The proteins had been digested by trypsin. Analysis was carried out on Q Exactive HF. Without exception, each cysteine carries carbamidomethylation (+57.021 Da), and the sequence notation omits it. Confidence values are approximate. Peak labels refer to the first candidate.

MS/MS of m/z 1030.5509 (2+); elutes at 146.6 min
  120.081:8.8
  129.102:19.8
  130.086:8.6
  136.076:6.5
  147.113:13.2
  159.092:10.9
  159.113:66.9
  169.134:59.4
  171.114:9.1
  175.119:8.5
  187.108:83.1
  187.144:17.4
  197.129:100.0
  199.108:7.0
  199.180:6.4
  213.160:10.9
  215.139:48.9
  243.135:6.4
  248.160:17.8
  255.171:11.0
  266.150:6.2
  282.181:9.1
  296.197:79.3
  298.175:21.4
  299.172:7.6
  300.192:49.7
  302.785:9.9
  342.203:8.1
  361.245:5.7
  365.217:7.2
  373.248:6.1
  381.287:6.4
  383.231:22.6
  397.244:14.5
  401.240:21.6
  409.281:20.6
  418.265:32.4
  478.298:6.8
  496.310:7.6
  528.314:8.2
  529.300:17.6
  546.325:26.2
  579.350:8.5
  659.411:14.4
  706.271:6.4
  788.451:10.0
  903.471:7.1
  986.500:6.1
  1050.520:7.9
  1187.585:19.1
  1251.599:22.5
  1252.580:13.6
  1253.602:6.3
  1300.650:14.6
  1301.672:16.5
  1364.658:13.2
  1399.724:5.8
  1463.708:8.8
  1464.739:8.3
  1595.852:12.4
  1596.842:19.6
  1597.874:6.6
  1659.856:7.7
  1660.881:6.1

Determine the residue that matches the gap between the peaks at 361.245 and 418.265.
The gap is 57.020, which matches glycine (G), residue mass 57.021.

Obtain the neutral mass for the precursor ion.
Neutral mass = 2 × (m/z − 1.00728) = 2059.087 Da.

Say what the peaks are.
147.113: y1 +K
248.160: y2 +T
361.245: y3 +L
418.265: y4 +G
546.325: y5 +Q
659.411: y6 +I
788.451: y7 +E
903.471: y8 +D
1050.520: y9 +M(ox)
1251.599: y11 +SN
1364.658: y12 +I
1659.856: y15 +PVV
187.108: b2 +SV
300.192: b3 +L
401.240: b4 +T
129.102: y1-H2O
130.086: y1-NH3
528.314: y5-H2O
529.300: y5-NH3
1187.585: y11-CH4SO
282.181: b3-H2O
383.231: b4-H2O
579.350: b6-H2O
159.113: a2
169.134: int PV-CO
171.114: int GL
187.144: int LT-CO
197.129: int PV
199.108: int TP
213.160: int VL
215.139: int LT
243.135: int EI
296.197: int PVV
298.175: int TPV
299.172: int IQG
397.244: int TPVV
409.281: int PVVI
496.310: int PVVIS

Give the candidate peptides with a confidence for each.
SVLTPVVISNM(ox)DEIQGLTK - secure, 99%

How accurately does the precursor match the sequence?
The error is +0.1 ppm relative to the theoretical m/z of 1030.5508.

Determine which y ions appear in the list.
y1, y2, y3, y4, y5, y6, y7, y8, y9, y11, y12 and y15.

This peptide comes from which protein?
PTS system glucose-specific EIIA component (crr, B4EZR8, Proteus mirabilis), residues 134 to 152.